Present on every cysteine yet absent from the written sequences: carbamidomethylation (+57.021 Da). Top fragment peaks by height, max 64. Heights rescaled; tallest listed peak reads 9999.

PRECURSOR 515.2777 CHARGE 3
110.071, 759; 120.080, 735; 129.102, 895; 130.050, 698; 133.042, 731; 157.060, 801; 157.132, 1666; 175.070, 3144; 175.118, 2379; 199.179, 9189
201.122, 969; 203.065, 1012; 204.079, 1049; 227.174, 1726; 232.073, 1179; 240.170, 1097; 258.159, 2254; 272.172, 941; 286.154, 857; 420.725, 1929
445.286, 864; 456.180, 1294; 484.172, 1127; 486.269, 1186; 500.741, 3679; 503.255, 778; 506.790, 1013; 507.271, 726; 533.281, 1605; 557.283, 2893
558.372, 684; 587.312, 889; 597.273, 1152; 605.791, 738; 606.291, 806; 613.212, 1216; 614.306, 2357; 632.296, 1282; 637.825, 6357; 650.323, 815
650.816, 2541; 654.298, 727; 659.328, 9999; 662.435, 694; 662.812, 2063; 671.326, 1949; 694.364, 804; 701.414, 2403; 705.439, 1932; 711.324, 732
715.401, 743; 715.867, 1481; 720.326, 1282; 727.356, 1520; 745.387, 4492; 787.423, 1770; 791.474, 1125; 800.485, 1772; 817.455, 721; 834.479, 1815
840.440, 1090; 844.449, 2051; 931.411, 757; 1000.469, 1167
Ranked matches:
* LISSDGHEFIVK[+43.0058]R: 85%
Mods: carbamylation on K12
Precursor mass error: -2.7 ppm
Matched intensity: 33%
Bond coverage: 8 of 12
Source protein: Elongin-C (ELOC, Q15369)
Observed mass: 1542.811 Da
Annotation: 175.12: y1, 445.29: y3, 558.37: y4, 705.44: y5, 834.48: y6, 486.27: y7^2, 659.33: y11^2, 715.87: y12^2, 227.17: b2, 817.46: y6-17, 650.32: y11-18^2, 650.82: y11-17^2, 199.18: a2, 110.07: imm(H), 120.08: imm(F)

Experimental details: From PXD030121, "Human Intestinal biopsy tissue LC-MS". Source organism: Homo sapiens. Enzymatic digestion was performed using trypsin. Fragment spectra were generated by HCD and measured on Orbitrap Exploris 480.